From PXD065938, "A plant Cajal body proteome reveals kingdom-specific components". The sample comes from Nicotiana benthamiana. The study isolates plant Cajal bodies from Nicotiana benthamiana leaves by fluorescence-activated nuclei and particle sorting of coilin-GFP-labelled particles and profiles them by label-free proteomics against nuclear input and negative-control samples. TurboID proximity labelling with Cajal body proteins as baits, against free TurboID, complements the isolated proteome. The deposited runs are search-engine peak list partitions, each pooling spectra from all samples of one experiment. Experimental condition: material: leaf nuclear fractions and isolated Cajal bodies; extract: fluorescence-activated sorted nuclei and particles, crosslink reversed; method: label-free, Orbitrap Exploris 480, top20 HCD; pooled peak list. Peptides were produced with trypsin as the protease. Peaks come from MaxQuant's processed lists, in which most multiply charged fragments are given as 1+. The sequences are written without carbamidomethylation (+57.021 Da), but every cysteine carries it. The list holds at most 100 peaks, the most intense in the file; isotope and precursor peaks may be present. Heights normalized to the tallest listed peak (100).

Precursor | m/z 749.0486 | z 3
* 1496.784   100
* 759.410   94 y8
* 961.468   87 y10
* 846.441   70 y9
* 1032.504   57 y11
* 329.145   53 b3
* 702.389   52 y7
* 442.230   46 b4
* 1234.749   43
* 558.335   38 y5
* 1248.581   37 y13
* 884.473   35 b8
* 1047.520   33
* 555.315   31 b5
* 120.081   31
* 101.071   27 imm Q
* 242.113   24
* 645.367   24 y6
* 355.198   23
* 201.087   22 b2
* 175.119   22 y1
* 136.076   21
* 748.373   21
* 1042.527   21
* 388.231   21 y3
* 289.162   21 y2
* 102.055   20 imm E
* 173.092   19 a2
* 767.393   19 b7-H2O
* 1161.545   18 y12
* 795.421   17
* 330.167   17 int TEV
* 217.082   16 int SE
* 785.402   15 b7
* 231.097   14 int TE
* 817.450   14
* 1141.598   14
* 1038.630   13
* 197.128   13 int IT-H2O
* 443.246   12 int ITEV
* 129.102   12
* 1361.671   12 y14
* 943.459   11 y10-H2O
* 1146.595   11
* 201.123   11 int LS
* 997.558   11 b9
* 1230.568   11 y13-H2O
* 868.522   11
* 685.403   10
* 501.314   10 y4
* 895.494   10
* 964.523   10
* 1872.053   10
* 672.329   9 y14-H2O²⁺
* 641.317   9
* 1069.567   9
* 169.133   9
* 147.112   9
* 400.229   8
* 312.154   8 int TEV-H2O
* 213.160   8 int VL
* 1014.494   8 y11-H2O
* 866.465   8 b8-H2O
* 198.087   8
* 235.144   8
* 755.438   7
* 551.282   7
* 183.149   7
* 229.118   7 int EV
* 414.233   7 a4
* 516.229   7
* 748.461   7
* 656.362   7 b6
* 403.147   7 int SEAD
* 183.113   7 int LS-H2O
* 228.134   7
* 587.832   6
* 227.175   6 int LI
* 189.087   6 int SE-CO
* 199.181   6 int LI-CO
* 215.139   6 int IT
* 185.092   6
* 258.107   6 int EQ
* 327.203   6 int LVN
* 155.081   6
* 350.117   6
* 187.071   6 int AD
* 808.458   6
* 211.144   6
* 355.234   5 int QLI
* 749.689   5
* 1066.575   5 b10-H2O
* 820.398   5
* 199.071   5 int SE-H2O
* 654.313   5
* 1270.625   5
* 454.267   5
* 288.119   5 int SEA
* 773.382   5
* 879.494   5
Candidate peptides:
1. AEQLITEVLSEADSGGSGLVNR | 0.99
PTMs: none; Formula: C93H157N27O37; Theoretical neutral mass: 2244.1234 Da; Precursor error: +0.3 ppm; Explained intensity: 64%; Backbone bonds with an ion: 20 of 21; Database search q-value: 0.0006; Precursor neutral mass: 2244.124 Da; Residues whose order the peaks leave open: A1-E2